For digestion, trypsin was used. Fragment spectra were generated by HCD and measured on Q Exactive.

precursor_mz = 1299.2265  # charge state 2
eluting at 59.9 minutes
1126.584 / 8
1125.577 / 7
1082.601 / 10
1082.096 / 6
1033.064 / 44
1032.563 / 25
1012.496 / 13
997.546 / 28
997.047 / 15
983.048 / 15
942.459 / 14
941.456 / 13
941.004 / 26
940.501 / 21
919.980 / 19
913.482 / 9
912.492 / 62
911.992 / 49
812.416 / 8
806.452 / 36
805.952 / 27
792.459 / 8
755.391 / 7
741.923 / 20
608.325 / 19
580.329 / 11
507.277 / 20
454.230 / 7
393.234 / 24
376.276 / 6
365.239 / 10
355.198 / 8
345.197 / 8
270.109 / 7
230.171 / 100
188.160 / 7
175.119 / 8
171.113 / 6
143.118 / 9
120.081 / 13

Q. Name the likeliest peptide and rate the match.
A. {"(tmt)-YNTFGEALK(tmt)QPDGIAVVGIF": "99%"}

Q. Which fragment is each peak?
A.
b1 393.234
b2 507.277
b3 608.325
b4 755.391
b5 812.416
b6 941.456
b7 1012.496
b8 1125.577
b10^2+ 805.952
b12^2+ 911.992
b13^2+ 940.501
b14^2+ 997.047
b15^2+ 1032.563
b16^2+ 1082.096
a1 365.239
a3 580.329
internal PDG 270.109
internal PDGIA 454.230
immonium F 120.081
cleaved tag 230.171
b10^2+ isotope 806.452
b12^2+ isotope 912.492
b13^2+ isotope 941.004
b6 isotope 942.459
b14^2+ isotope 997.546
b15^2+ isotope 1033.064
b16^2+ isotope 1082.601
b8 isotope 1126.584

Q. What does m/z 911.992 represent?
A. m/z 911.992 corresponds to b12^2+, i.e. the first 12 residues (YNTFGEALKQPD), charge 2+.